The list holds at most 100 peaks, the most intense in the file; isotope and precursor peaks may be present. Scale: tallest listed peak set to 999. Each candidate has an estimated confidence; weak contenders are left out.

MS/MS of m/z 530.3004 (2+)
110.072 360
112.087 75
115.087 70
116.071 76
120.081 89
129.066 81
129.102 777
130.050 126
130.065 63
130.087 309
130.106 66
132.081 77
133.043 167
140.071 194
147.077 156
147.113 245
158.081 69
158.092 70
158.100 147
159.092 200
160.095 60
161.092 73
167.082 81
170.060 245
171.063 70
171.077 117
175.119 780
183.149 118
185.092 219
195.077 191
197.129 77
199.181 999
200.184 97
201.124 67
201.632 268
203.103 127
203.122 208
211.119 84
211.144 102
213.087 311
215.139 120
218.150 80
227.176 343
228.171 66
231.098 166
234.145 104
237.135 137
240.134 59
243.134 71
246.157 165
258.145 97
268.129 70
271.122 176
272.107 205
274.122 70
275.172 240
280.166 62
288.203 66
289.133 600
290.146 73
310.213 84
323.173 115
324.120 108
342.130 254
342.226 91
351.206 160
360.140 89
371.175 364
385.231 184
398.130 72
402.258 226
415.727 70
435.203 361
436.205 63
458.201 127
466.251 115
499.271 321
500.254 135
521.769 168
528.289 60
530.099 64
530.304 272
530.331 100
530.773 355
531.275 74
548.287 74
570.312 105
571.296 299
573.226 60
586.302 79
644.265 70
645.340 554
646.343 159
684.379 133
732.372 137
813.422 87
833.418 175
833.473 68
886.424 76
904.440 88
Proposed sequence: ILTSPLC[Carbamidomethyl]KQ
ID confidence: 99%
Modified residues: carbamidomethylation on C7
Chemical formula: C46H82N12O14S
Mass error: +6.4 ppm
Share of listed intensity explained: 28%
Backbone bonds with an ion: 7 of 8
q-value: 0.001
Protein: Uteroglobin (Scgb1a1, Q06318)
Position in protein: 84-92
Protein's organism: Mus musculus
Termini: one end was not made by the enzyme
Stretches of unproven order: none
What each peak is: 147.08 y(1), 275.17 y(2), 435.20 y(3), 548.29 y(4), 645.34 y(5), 323.17 y(5)(2+), 732.37 y(6), 833.42 y(7), 227.18 b(2), 129.07 y(1)-H2O, 130.05 y(1)-NH3, 258.15 y(2)-NH3, 310.21 b(3)-H2O, 199.18 a(2), 371.18 int PLC[Carbamidomethyl], 499.27 int PLC[Carbamidomethyl]K, 133.04 imm C(cam), 200.18 a(2) isotope, 436.21 y(3) isotope, 646.34 y(5) isotope

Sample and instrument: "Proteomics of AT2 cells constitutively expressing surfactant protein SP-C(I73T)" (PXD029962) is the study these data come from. Origin (species): Mus musculus. Conditions of this sample: strain: C57BL/6J; material: isolated lung alveolar type 2 cells; genotype: wild type (WT/CreERT). The digest was prepared with trypsin. Precursors were fragmented using HCD; instrument: Q Exactive HF.